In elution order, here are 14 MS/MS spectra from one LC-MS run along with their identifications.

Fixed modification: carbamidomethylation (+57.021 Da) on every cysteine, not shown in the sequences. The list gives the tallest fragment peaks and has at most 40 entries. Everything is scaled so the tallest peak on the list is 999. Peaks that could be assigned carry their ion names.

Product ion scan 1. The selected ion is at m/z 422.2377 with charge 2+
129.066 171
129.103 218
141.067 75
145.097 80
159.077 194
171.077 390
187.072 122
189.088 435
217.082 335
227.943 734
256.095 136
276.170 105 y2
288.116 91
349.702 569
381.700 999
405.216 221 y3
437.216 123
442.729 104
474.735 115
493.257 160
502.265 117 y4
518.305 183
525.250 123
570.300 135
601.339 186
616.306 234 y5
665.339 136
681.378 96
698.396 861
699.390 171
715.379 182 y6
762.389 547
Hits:
- KVNPETR [90%]
Mods: none; Theoretical neutral mass: 842.4610 Da; Intensity explained: 10%

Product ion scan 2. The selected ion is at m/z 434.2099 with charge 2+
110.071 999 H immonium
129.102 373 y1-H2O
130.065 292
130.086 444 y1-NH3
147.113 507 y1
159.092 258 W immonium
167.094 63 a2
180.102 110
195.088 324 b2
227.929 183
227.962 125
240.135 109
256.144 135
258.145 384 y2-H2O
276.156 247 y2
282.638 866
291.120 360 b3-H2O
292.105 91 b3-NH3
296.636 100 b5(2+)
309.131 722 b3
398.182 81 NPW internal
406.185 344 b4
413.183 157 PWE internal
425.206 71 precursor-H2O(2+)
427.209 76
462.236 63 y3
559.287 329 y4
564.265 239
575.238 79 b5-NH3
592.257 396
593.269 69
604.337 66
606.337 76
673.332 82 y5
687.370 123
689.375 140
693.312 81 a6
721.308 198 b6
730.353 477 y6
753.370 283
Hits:
- HGNPWEK [99%]
Mods: none; Theoretical neutral mass: 866.4035 Da; Intensity explained: 68%

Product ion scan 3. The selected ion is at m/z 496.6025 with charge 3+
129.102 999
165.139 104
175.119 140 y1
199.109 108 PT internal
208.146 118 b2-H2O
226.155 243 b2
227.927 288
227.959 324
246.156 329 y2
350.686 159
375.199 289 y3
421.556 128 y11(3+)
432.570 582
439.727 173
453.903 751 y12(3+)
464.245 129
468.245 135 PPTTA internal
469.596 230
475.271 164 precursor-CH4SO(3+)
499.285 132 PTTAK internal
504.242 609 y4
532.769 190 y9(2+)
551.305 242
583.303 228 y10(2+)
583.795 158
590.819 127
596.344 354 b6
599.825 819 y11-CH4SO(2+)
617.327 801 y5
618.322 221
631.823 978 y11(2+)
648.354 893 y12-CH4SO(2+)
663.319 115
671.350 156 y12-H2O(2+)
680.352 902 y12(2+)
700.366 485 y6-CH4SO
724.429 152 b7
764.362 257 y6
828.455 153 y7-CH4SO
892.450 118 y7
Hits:
- KPPTTAKM[+15.9949]IEEAR [99%]
Mods: oxidation on M8; Theoretical neutral mass: 1486.7814 Da; Intensity explained: 71%; Taxon: Heterocephalus glaber

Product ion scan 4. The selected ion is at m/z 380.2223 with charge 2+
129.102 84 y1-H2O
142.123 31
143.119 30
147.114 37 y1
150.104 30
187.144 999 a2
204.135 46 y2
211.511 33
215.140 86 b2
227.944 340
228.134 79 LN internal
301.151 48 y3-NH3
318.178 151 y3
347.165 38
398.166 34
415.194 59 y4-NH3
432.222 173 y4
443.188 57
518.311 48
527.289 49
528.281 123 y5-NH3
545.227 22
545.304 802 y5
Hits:
- TILNNGK [99%]
Mods: none; Theoretical neutral mass: 758.4287 Da; Intensity explained: 79%

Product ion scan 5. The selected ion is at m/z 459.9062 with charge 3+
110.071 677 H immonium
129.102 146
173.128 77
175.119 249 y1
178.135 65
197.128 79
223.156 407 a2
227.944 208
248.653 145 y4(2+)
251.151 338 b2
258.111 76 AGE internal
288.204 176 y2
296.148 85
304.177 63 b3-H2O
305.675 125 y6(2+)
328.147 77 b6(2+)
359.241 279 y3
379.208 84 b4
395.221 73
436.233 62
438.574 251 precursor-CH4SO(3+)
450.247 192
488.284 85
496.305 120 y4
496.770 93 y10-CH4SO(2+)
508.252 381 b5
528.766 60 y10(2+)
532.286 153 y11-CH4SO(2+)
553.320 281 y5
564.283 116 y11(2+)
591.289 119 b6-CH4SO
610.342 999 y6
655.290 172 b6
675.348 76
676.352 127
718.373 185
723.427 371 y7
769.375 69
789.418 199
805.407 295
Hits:
- HLAGEM[+15.9949]LGGHAIR [99%]
Mods: oxidation on M6; Theoretical neutral mass: 1376.6983 Da; Intensity explained: 74%; Taxon: Heterocephalus glaber

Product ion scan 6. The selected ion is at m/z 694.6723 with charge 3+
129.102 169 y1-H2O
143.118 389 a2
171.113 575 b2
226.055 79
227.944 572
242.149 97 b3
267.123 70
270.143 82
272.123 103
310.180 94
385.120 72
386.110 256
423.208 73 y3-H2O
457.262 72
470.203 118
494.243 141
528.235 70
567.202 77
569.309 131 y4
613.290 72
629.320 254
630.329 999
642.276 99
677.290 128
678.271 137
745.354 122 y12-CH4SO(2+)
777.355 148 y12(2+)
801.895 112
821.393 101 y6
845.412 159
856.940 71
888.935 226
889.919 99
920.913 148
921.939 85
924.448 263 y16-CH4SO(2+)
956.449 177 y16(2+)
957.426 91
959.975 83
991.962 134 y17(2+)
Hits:
- VAASSIVQM[+15.9949]KDDHDKM[+15.9949]FK [90%]
Mods: oxidation on M9 and oxidation on M16; Theoretical neutral mass: 2080.9922 Da; Intensity explained: 34%; Taxon: Heterocephalus glaber

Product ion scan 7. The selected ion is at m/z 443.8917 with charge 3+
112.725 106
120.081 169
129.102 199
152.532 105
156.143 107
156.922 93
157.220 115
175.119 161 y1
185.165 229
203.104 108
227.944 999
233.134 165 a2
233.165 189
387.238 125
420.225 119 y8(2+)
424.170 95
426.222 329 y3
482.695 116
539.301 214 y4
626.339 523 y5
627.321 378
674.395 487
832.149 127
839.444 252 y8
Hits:
- M[+15.9949]ITEGGVSINHR [90%]
Mods: oxidation on M1; Theoretical neutral mass: 1328.6507 Da; Intensity explained: 32%

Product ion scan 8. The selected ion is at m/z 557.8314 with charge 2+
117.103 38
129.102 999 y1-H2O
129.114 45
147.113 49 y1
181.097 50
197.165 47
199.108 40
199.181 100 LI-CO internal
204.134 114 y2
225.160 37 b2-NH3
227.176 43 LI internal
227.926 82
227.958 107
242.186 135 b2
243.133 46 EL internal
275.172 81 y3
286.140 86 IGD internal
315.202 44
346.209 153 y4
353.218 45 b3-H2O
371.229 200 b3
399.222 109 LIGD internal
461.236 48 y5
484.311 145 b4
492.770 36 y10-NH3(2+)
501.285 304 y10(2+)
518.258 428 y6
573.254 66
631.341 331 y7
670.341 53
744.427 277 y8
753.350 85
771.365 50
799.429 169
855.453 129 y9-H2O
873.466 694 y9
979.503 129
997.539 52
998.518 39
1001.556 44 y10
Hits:
- LKELIGDAAGK [90%]
Mods: none; Theoretical neutral mass: 1113.6394 Da; Intensity explained: 81%

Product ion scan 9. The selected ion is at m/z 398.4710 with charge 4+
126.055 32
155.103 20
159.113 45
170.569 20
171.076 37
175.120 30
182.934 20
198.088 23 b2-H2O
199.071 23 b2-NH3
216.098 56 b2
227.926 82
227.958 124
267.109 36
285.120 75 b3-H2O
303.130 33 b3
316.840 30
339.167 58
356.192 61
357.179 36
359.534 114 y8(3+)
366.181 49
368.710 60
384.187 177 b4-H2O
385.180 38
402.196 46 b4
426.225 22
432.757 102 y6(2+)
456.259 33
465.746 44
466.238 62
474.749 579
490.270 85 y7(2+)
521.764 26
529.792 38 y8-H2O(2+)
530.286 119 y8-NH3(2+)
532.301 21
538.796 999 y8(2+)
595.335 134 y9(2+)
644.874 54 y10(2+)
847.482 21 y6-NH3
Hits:
- QSSVIPDREYLRK [99%]
Mods: none; Theoretical neutral mass: 1589.8526 Da; Intensity explained: 57%

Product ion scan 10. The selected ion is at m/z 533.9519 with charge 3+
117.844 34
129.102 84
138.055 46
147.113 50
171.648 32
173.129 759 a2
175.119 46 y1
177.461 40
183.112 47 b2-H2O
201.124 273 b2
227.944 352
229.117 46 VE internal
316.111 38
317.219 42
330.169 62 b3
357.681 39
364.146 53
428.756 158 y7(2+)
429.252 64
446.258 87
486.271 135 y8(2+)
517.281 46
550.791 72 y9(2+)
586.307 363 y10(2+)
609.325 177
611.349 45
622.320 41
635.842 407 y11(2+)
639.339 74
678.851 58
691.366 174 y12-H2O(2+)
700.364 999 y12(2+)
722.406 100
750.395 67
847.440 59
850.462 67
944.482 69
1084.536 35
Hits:
- TVEVAEDEVVRTPR [99%]
Mods: none; Theoretical neutral mass: 1598.8264 Da; Intensity explained: 66%

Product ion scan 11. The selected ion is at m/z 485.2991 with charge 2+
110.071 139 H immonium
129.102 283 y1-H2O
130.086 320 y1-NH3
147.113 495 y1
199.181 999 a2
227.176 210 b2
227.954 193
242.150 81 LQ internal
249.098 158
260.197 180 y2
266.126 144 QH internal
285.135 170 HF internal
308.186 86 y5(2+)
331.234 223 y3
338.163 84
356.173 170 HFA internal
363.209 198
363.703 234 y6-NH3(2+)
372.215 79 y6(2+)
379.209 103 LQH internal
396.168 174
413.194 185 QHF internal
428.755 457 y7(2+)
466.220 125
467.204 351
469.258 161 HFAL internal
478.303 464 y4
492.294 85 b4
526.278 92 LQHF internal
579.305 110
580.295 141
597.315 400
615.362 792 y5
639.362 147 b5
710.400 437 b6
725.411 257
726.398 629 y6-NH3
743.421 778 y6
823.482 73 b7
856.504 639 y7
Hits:
- ILQHFALK [99%]
Mods: none; Theoretical neutral mass: 968.5807 Da; Intensity explained: 80%; Taxon: Heterocephalus glaber

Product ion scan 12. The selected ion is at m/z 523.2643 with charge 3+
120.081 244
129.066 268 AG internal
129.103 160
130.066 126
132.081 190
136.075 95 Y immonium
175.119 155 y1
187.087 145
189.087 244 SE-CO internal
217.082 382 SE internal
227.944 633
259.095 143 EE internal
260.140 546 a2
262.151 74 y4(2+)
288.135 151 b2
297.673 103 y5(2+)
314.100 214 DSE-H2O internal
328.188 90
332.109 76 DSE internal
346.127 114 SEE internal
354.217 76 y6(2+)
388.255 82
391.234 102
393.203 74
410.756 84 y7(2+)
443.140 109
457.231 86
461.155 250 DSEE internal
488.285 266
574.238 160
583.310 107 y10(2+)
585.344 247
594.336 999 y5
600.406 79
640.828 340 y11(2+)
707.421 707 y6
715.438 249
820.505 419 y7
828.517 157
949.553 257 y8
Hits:
- TWDSEELLAGYKR [99%]
Mods: none; Theoretical neutral mass: 1566.7678 Da; Intensity explained: 64%

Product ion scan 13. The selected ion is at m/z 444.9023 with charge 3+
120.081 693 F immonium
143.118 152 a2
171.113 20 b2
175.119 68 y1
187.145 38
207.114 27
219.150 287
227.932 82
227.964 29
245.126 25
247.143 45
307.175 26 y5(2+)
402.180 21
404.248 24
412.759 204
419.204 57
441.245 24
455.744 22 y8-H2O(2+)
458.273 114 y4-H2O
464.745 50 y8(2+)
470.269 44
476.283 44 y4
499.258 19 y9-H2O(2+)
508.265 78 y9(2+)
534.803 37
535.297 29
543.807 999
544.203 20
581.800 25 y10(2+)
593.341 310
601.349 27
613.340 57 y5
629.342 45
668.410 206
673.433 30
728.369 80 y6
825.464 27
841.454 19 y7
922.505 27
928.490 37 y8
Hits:
- GLFSSLDHTSIR [99%]
Mods: none; Theoretical neutral mass: 1331.6834 Da; Intensity explained: 36%

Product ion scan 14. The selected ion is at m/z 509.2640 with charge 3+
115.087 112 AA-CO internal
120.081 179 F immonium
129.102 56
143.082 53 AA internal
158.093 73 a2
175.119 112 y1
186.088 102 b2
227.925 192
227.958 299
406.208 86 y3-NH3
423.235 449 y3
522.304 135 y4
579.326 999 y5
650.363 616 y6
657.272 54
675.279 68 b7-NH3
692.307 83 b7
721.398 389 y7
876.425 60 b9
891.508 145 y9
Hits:
- ANNSTFGLAAGVFTR [99%]
Mods: none; Theoretical neutral mass: 1524.7685 Da; Intensity explained: 86%; Taxon: Heterocephalus glaber

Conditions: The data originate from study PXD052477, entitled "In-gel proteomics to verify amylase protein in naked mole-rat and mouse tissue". Species in the dataset: Mus musculus and Heterocephalus glaber. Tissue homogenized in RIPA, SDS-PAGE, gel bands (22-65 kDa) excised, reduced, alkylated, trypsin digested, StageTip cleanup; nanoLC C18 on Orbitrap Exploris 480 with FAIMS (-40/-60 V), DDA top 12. Sample details: extract: in-gel tryptic digest. The proteins were cleaved with trypsin. The fragmentation method was HCD, and the measurements were made on Orbitrap Exploris 480.